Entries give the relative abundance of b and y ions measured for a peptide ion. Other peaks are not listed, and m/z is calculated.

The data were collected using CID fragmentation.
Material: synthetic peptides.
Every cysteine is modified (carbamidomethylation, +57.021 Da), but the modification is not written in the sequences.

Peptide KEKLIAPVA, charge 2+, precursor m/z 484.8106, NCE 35
189.123/30 y2,
250.166/1 b4(2+),
258.145/22 b2,
286.176/272 y3,
342.226/6 b6(2+),
356.242/18 y7(2+),
357.213/242 y4,
386.240/31 b3,
390.753/122 b7(2+),
420.763/12 y8(2+),
440.287/1000 b8(2+),
470.297/24 y5,
499.324/22 b4,
583.381/13 y6,
612.408/234 b5,
683.445/403 b6,
711.476/64 y7,
780.498/20 b7,
840.519/107 y8,
879.566/15 b8

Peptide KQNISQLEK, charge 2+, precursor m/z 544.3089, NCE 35
257.161/128 b2,
259.153/30 y4(2+),
276.155/182 y2,
286.164/35 b5(2+),
350.193/8 b6(2+),
359.211/45 y6(2+),
371.204/111 b3,
389.239/250 y3,
416.232/197 y7(2+),
471.256/788 b8(2+),
480.261/639 y8(2+),
484.288/179 b4,
517.298/1000 y4,
571.320/79 b5,
604.330/809 y5,
699.378/157 b6,
717.414/277 y6,
812.462/348 b7,
831.457/909 y7,
941.505/882 b8,
959.516/838 y8

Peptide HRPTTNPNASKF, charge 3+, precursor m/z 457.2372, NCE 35
147.587/13 b2(2+),
147.594/13 y2(2+),
166.086/169 y1,
246.638/7 b4(2+),
283.650/30 y5(2+),
294.167/147 b2,
294.181/147 y2,
297.161/27 b5(2+),
332.177/549 y6(2+),
354.183/498 b6(2+),
381.213/66 y3,
389.198/56 y7(2+),
391.220/24 b3,
402.709/140 b7(2+),
452.250/221 y4,
492.268/10 b4,
495.249/338 b9(2+),
538.765/1000 b10(2+),
538.772/1000 y10(2+),
566.293/79 y5,
593.315/61 b5,
602.813/382 b11(2+),
616.823/55 y11(2+),
663.346/269 y6,
707.358/295 b6,
777.389/22 y7,
918.454/6 b8,
989.491/12 b9

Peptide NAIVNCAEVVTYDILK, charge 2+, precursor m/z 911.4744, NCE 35
299.171/162 b3,
373.281/60 y3,
398.240/195 b4,
475.781/31 y8(2+),
488.308/93 y4,
512.283/137 b5,
540.303/64 y9(2+),
651.371/256 y5,
672.313/176 b6,
712.858/141 y12(2+),
743.350/75 b7,
752.419/860 y6,
818.934/73 y14(2+),
851.487/761 y7,
854.453/175 y15(2+),
872.393/358 b8,
950.556/376 y8,
971.461/176 b9,
1070.530/217 b10,
1079.598/255 y9,
1150.635/301 y10,
1171.578/134 b11,
1310.666/183 y11,
1424.709/1000 y12,
1523.777/739 y13,
1562.752/72 b14,
1636.861/39 y14,
1675.836/177 b15